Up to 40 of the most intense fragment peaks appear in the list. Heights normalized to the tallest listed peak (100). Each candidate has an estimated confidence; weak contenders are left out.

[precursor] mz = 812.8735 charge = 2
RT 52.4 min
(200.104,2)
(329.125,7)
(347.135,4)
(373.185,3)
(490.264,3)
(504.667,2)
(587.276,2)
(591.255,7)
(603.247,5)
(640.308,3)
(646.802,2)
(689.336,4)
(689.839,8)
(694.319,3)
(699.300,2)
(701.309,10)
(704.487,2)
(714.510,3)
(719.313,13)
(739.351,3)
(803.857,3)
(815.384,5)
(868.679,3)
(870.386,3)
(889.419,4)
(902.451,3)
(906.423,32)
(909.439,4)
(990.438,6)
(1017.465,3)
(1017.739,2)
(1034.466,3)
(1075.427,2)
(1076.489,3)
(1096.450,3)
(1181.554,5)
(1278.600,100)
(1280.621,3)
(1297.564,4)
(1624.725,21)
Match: C[+57.0215]SVPFQPAQFGSDGK (0.90)
PTMs: carbamidomethylation on C1; Chemical formula: C71H105N19O23S; Mass error: -1.7 ppm; Explained intensity: 66%; Cleavages seen: 5 of 14; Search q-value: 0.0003; Precursor neutral mass: 1623.732 Da
Annotated peaks: 329.125 (b3-H2O), 347.135 (b3), 373.185 (int PFQ), 591.255 (b5), 689.336 (y13++), 719.313 (b6), 803.857 (precursor-H2O++), 906.423 (y9), 1181.554 (y11), 1278.600 (y12), 1624.725 (precursor)

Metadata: The digestion used trypsin. Which instrument? timsTOF Pro.